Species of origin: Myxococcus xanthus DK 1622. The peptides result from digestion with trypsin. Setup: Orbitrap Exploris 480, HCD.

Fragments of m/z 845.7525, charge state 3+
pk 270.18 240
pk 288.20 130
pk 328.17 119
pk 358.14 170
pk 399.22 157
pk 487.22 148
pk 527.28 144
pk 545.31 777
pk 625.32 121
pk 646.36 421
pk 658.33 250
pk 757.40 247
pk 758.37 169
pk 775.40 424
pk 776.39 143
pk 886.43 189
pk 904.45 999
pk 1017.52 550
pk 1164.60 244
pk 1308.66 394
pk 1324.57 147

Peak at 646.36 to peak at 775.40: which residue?
The match is glutamate (E): gap 129.04, residue mass 129.04.

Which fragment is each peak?
545.31 y5; 646.36 y6 +T; 775.40 y7 +E; 904.45 y8 +E; 1017.52 y9 +L; 1164.60 y10 +F; 1308.66 y12 +GS; 270.18 b3 +GLV; 399.22 b4 +E; 527.28 b5 +Q; 658.33 b6 +M; 757.40 b7 +V; 758.37 y7-17; 886.43 y8-18; 358.14 int(NDQ)

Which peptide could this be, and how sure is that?
GLVEQMVNDQLGSFLEETPMVAK (firm, 99%)

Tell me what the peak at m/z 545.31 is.
That's y5 at m/z 545.31, in other words the last 5 residues (PMVAK), charge 1+.

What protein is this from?
DNA gyrase subunit B (gyrB, O33367), residues 359 to 381.